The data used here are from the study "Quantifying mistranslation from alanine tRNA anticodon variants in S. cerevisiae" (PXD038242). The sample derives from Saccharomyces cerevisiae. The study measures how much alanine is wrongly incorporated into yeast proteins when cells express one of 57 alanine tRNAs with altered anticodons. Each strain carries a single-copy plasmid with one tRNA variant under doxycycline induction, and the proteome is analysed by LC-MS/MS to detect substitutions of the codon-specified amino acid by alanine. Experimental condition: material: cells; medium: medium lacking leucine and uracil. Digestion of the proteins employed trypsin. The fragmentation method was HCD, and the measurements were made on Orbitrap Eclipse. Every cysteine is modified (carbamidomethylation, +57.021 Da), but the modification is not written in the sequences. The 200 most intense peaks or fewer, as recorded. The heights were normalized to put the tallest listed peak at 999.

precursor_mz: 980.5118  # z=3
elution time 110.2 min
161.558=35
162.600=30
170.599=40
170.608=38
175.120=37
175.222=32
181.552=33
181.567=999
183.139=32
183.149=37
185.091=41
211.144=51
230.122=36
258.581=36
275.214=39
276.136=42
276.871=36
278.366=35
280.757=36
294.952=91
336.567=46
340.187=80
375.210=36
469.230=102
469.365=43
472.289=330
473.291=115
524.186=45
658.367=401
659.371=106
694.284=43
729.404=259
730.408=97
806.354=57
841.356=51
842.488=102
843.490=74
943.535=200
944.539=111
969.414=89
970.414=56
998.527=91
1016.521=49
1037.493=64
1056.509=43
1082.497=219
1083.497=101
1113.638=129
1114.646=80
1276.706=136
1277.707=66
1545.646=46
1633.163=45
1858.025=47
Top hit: YCAEK[Acetyl]FQIPLEELYK[Acetyl]TIAWPLSR, probable, 90%
Modified residues: acetylation on K5 and acetylation on K15 | Formula: C138H207N31O38S | Calculated mass: 2938.4939 Da | Mass error: +6.7 ppm | Share of listed intensity explained: 60% | From protein: Eukaryotic translation initiation factor 2 subunit alpha (SUI2, P20459) | Location: 114-136 | Species: Saccharomyces cerevisiae | Neutral mass: 2938.514 Da
Assignments: 175.120 is y1, 183.149 is int IP-CO, 211.144 is int IP, 276.136 is int FQ, 340.187 is int PLE, 469.230 is int PLEE, 472.289 is y4, 473.291 is y4 isotope, 524.186 is b4, 658.367 is y5, 659.371 is y5 isotope, 694.284 is b5, 729.404 is y6, 730.408 is y6 isotope, 841.356 is b6, 842.488 is y7, 843.490 is y7 isotope, 943.535 is y8, 944.539 is y8 isotope, 969.414 is b7, 970.414 is b7 isotope, 1082.497 is b8, 1083.497 is b8 isotope, 1113.638 is y9, 1114.646 is y9 isotope, 1276.706 is y10, 1277.707 is y10 isotope, 1858.025 is y15